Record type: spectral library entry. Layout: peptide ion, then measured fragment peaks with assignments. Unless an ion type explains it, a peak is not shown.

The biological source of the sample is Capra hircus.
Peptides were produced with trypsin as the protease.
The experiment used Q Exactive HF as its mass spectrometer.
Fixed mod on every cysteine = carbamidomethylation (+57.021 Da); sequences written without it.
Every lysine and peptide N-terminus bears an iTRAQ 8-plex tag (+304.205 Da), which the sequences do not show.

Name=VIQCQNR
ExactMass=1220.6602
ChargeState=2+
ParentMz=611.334
101.071[277] immonium Q
112.087[169] immonium R-NH3
158.093[159] y1-NH3
175.119[557] y1
272.135[211] y2-NH3
289.098[252] int(QC)
376.282[219] a1
404.277[999] b1
417.222[124] y3
517.360[349] b2
560.222[204] y4-NH3
577.252[367] y4
645.417[184] b3
688.284[254] y5-NH3
705.311[606] y5
801.369[113] y6-NH3
818.396[962] y6
$$$$
Chance of being right: 99%

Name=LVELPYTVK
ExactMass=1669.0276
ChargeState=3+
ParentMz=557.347
102.055[223] immonium E
136.076[341] immonium Y
418.294[999] b1
451.314[765] y1
517.360[394] b2
550.384[371] y2
646.409[969] b3
651.428[263] y3
759.487[359] b4
$$$$
Chance of being right: 99%

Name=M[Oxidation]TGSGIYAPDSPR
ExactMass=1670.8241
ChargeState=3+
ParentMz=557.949
136.076[999] immonium Y
175.119[204] y1
213.087[71] int(PD)
255.145[184] y2-NH3
272.172[101] y2
286.145[256] y5 2+
342.178[62] y3-NH3
359.204[499] y3
452.245[210] b1
474.230[181] y4
554.260[71] y5-NH3
571.283[500] y5
642.322[222] y6
690.371[177] b5-CH4SO
697.344[62] b4
736.358[75] b5-H2O
754.367[375] b5
803.451[68] b6-CH4SO
805.385[262] y7
839.464[59] a6
867.450[154] b6
$$$$
Chance of being right: 99%

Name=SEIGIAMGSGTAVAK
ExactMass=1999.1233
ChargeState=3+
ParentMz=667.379
104.053[312] immonium M
143.118[87] int(IG-CO)
145.061[51] int(GS)
171.113[57] int(IG)
175.090[51] int(AM-CO)
203.085[53] int(AM)
305.208[99] intact tag
392.241[112] b1
451.314[387] y1
521.279[295] b2
522.352[564] y2
606.373[57] a3
621.419[269] y3
634.367[205] b3
691.388[999] b4
776.479[134] y5-NH3
804.472[545] b5
875.510[667] b6
1006.552[120] b7
1063.574[70] b8
$$$$
Chance of being right: 99%

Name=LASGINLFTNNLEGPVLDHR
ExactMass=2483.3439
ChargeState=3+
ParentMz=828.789
110.071[129] immonium H
175.120[248] y1
200.140[93] int(IN-CO)
228.134[69] int(IN)
229.094[73] int(NN)
312.179[999] y2
418.294[272] b1
489.329[148] b2
540.291[80] y4
615.378[81] b4-H2O
633.385[281] b4
736.408[121] y6
746.469[277] b5
793.429[338] y7
860.510[675] b6
922.475[175] y8
973.594[206] b7
1035.560[179] y9
1120.682[92] b8
$$$$
Chance of being right: 99%